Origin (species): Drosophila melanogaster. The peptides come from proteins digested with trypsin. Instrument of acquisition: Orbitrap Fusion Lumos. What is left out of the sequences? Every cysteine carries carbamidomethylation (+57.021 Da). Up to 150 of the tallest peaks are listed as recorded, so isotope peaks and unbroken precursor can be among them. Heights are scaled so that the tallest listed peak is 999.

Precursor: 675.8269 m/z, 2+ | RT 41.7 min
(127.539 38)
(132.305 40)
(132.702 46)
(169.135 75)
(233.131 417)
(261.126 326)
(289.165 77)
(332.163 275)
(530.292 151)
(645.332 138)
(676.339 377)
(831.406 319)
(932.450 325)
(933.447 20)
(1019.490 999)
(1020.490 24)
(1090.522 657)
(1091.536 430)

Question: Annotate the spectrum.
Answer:
y9: 1019.490
y10: 1090.522
a2: 233.131
b2: 261.126
y8: 932.450
y7: 831.406
b3: 332.163
y5: 530.292
y6: 645.332
y3: 289.165
y9 M+1: 1020.490
y8 M+1: 933.447

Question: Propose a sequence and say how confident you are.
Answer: M(+15.99)LASTWDQIGGR (secure, 99%)

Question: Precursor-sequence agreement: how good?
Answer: The theoretical value, m/z 675.8272, yields a relative error of -0.4 ppm.

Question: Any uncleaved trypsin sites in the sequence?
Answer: No.